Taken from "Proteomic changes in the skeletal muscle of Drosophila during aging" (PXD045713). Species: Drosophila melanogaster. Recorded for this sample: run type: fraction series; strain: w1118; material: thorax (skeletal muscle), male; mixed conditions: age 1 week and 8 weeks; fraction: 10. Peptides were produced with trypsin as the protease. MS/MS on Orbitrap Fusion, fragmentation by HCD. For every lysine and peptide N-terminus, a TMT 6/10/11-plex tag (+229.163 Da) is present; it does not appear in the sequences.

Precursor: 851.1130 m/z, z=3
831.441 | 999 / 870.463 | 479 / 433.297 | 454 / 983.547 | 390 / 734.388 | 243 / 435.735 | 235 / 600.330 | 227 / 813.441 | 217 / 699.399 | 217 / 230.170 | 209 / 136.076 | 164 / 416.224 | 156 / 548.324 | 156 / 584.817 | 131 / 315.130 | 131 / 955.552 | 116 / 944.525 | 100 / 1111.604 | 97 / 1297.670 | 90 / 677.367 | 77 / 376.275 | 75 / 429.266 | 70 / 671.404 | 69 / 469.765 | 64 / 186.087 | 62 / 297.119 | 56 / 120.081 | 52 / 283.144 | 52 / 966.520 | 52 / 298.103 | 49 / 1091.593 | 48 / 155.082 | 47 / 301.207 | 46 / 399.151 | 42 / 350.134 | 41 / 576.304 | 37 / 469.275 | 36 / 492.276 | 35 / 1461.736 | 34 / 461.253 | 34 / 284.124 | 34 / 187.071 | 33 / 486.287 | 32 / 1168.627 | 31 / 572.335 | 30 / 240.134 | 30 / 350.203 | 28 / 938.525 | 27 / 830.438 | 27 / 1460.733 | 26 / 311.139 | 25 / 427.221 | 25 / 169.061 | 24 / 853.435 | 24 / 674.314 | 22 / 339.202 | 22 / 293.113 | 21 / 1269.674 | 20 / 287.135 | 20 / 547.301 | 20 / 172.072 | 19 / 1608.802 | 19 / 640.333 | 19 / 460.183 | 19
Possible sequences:
  AQGNVNGIQGEYFLPGEDGK: very strong
PTMs: only the fixed ones; Calculated mass: 2550.3120 Da; Precursor error: +2.0 ppm; Explained intensity: 86%; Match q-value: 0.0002; Species: Drosophila melanogaster; Observed mass: 2550.317 Da
Assigned peaks:
831.441 | 999 = y6 / 870.463 | 479 = b7 / 433.297 | 454 = y2 / 983.547 | 390 = b8 / 734.388 | 243 = y5 / 435.735 | 235 = ? / 600.330 | 227 = b4 / 813.441 | 217 = b6 / 699.399 | 217 = b5 / 230.170 | 209 = tag ion / 136.076 | 164 = imm(Y) / 416.224 | 156 = y6++ / 548.324 | 156 = y3 / 584.817 | 131 = ? / 315.130 | 131 = int QGE / 955.552 | 116 = a8 / 944.525 | 100 = y7 / 1111.604 | 97 = b9 / 1297.670 | 90 = b11 / 677.367 | 77 = y4 / 376.275 | 75 = y1 / 429.266 | 70 = b2 / 671.404 | 69 = a5 / 469.765 | 64 = ? / 186.087 | 62 = int QG / 297.119 | 56 = int QGE-H2O / 120.081 | 52 = imm(F) / 283.144 | 52 = int YF-CO / 966.520 | 52 = b8-NH3 / 298.103 | 49 = ? / 1091.593 | 48 = y8 / 155.082 | 47 = int PG / 301.207 | 46 = b1 / 399.151 | 42 = int PGED / 350.134 | 41 = int GEY / 576.304 | 37 = ? / 469.275 | 36 = ? / 492.276 | 35 = ? / 1461.736 | 34 = b12 isotope / 461.253 | 34 = ? / 284.124 | 34 = int PGE / 187.071 | 33 = int GE / 486.287 | 32 = b3 / 1168.627 | 31 = b10 / 572.335 | 30 = a4 / 240.134 | 30 = ? / 350.203 | 28 = ? / 938.525 | 27 = ? / 830.438 | 27 = ? / 1460.733 | 26 = b12 / 311.139 | 25 = int YF / 427.221 | 25 = ? / 169.061 | 24 = int GE-H2O / 853.435 | 24 = b7-NH3 / 674.314 | 22 = ? / 339.202 | 22 = ? / 293.113 | 21 = int EY / 1269.674 | 20 = a11 / 287.135 | 20 = ? / 547.301 | 20 = ? / 172.072 | 19 = int GN / 1608.802 | 19 = ? / 640.333 | 19 = ? / 460.183 | 19 = ?